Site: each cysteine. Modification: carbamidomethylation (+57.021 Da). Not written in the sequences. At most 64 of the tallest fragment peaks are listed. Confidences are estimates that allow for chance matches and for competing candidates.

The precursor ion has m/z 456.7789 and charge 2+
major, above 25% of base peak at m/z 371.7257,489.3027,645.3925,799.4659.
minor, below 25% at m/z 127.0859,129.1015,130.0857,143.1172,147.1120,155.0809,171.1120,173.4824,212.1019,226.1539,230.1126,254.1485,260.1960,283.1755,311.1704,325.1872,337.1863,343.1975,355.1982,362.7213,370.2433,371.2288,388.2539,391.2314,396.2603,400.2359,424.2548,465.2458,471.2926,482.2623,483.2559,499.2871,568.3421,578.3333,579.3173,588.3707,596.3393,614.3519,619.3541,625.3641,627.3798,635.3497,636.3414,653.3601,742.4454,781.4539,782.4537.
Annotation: 147.1120 = y1 +K; 260.1960 = y2 +L; 388.2539 = y3 +Q; 489.3027 = y4 +T; 588.3707 = y5 +V; 645.3925 = y6 +G; 742.4454 = y7 +P; 371.7257 = y7 2+; 799.4659 = y8 +G; 400.2359 = y8 2+; 171.1120 = b2 +LG; 325.1872 = b4 +PG; 424.2548 = b5 +V; 653.3601 = b7 +TQ; 129.1015 = y1-H2O; 130.0857 = y1-NH3; 370.2433 = y3-H2O; 371.2288 = y3-NH3; 471.2926 = y4-H2O; 627.3798 = y6-H2O; 362.7213 = y7-H2O 2+; 781.4539 = y8-H2O; 391.2314 = y8-H2O 2+; 635.3497 = b7-H2O; 143.1172 = a2; 396.2603 = a5; 625.3641 = a7; 127.0859 = internal GP-CO; 155.0809 = internal GP; 212.1019 = internal GPG; 230.1126 = internal TQ; 254.1485 = internal PGV; 311.1704 = internal GPGV; 343.1975 = internal TQL; 355.1982 = internal PGVT; 483.2559 = internal PGVTQ; 596.3393 = internal PGVTQL; 782.4537 = y8-H2O iso1
Rank 1: LGPGVTQLK
Certainty: 0.99
Other contenders: none found
Modified residues: none; Molecular formula: C41H73N11O12; Theoretical neutral mass: 911.5440 Da; Matched intensity: 94%; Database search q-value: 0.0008; Protein match: alcohol dehydrogenase (SJAG_01414, B6K422); Taxon: Schizosaccharomyces japonicus; Precursor neutral mass: 911.543 Da; Stretches of unproven order: none

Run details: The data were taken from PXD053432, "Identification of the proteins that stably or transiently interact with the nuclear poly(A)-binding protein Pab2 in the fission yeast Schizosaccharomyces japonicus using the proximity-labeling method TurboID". Biological source: Schizosaccharomyces japonicus. The study asks which proteins stably or transiently associate with the nuclear poly(A)-binding protein Pab2 in fission yeast Schizosaccharomyces japonicus, as part of work on Pab2's role in centromeric heterochromatin. Biotinylated proteins from a strain expressing Pab2-TurboID were compared with those from the untagged parental strain. Experimental condition: material: vegetative cells; genotype: parental strain (untagged); treatment: no bait (parental control); extract: streptavidin enrichment of biotinylated proteins. Protease used: trypsin. Mass spectrometer Orbitrap Fusion, fragmentation HCD.